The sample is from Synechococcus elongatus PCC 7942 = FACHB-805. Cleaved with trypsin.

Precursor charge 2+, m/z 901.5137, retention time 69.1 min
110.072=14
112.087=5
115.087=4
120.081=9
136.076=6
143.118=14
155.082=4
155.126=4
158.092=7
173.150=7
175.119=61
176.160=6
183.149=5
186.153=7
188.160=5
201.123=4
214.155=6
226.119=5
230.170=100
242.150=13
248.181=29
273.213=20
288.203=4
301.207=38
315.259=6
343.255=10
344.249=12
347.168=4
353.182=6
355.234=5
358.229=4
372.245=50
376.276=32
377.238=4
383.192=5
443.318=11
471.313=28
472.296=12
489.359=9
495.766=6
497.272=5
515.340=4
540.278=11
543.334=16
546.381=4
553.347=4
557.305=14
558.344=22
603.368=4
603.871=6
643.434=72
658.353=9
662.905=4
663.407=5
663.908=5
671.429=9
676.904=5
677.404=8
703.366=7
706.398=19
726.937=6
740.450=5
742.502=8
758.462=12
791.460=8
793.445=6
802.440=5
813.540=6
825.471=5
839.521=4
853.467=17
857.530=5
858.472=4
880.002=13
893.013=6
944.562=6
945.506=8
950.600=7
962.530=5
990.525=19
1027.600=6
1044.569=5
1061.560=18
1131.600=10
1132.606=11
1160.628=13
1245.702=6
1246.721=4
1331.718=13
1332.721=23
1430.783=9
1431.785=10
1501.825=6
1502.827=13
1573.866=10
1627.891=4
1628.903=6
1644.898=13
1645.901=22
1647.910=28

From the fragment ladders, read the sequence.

The precursor appears at m/z 901.5137 with charge 2+; its neutral mass is 1801.013 Da.

y ladder, starting at 19.018 for water plus a proton, read from the C-terminus:
y1 175.119: +156.101 = R
y3 347.168: +172.049 = a gap consistent with D + G
y5 557.305: +210.137 = a gap consistent with L/I + P
y6 658.353: +101.048 = T
y8 858.472: +200.119 = a gap consistent with L/I + S, or T + V
y9 945.506: +87.034 = S
y10 1044.569: +99.063 = V
y11 1131.600: +87.031 = S
y13 1331.718: +200.118 = a gap consistent with L/I + S, or T + V
y14 1430.783: +99.065 = V
y15 1501.825: +71.042 = A
From the last y ion to the intact peptide (MH+): 300.20 = A with the terminal +229.16

Take a proton (1.007) as the start and read the b series from the N-terminus:
b1 301.207: +300.200 = A with the terminal +229.16
b2 372.245: +71.038 = A
b3 471.313: +99.068 = V
b4 558.344: +87.031 = S
b5 671.429: +113.085 = L/I
b6 758.462: +87.033 = S
b7 857.530: +99.068 = V
b8 944.562: +87.032 = S

From these steps alone: [TMT6plex]-AAVSLSVS[gap 200.119]T[gap 210.137][gap 172.049]R. L is written for L/I.

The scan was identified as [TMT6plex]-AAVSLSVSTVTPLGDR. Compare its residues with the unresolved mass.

200.119: TV, 200.116 by calculation
210.137: PL, 210.137 by calculation
172.049: GD, 172.048 by calculation
Calculated mass 1801.015 Da; observed 1801.013 Da.

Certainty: 99%
Identified fragments:
175.119: y(1) +R
347.168: y(3) +GD
557.305: y(5) +PL
658.353: y(6) +T
858.472: y(8) +TV
945.506: y(9) +S
1044.569: y(10) +V
1131.600: y(11) +S
1331.718: y(13) +SL
1430.783: y(14) +V
1501.825: y(15) +A
301.207: b(1) +[TMT6plex]-A
372.245: b(2) +A
471.313: b(3) +V
558.344: b(4) +S
671.429: b(5) +L
758.462: b(6) +S
857.530: b(7) +V
944.562: b(8) +S
158.092: y(1)-NH3
540.278: y(5)-NH3
740.450: b(6)-H2O
839.521: b(7)-H2O
1027.600: b(9)-H2O
273.213: a(1)
344.249: a(2)
443.318: a(3)
383.192: int(PLGD)
112.087: Imm-R-NH3
230.170: tag ion
1132.606: y(11) isotope
1431.785: y(14) isotope
Further peaks fit a co-eluting peptide: [TMT6plex]-LEAYFHAVPGLK[TMT6plex] [z=2] - y(1) 376.276, b(2) 472.296, y(2) 489.359, b(3) 543.334, y(3) 546.381, y(4) 643.434, b(4) 706.398, y(5) 742.502, y(6) 813.540, b(5) 853.467, y(7) 950.600, b(6) 990.525, b(7) 1061.560, b(8) 1160.628